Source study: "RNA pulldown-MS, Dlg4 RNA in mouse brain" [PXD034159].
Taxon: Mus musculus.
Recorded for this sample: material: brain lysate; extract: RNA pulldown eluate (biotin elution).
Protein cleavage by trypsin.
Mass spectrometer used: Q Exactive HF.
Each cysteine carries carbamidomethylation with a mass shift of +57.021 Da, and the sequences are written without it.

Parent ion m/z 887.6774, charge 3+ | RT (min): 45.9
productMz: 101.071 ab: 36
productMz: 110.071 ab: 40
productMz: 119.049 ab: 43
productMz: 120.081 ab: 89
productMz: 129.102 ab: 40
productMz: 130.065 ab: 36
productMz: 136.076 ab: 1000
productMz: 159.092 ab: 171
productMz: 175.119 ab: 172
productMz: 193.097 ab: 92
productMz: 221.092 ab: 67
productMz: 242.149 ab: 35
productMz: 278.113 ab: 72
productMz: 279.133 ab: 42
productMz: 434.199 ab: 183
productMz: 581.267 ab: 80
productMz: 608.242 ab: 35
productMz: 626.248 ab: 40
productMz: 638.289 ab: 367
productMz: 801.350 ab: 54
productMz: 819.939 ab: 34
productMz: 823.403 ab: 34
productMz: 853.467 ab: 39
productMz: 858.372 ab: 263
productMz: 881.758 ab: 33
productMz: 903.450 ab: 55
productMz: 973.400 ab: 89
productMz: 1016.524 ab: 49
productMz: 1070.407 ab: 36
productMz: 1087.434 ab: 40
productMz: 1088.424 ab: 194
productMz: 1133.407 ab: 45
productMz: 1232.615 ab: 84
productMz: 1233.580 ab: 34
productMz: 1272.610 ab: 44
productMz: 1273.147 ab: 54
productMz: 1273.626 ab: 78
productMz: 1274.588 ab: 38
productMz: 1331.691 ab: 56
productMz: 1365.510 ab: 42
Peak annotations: 136.076 -> immonium Y, 638.289 -> y6, 858.372 -> y8, 1088.424 -> y10, 434.199 -> y4, 175.119 -> y1, 193.097 -> internal YG-CO, 120.081 -> immonium F, 973.400 -> y9, 581.267 -> y5, 278.113 -> internal YGG, 221.092 -> internal YG, 801.350 -> y7, 1133.407 -> b12, 626.248 -> b7, 1070.407 -> y10-H2O, 101.071 -> a2, 608.242 -> b7-H2O
ID: GAYGGGYGGYDDYGGYN(+0.98)DGYGFGSDR
Match probability: 0.65
Other possibilities: GAYGGGYGGYDDYGGYNDGYGFGSDR selected as M+1 (0.20)
Either deamidation, or the instrument picked a heavier isotope.
Protein match: Heterogeneous nuclear ribonucleoprotein H2 (Hnrnph2, P70333)
Position in protein: 234-259
Protein's organism: Mus musculus
Observed mass: 2660.010 Da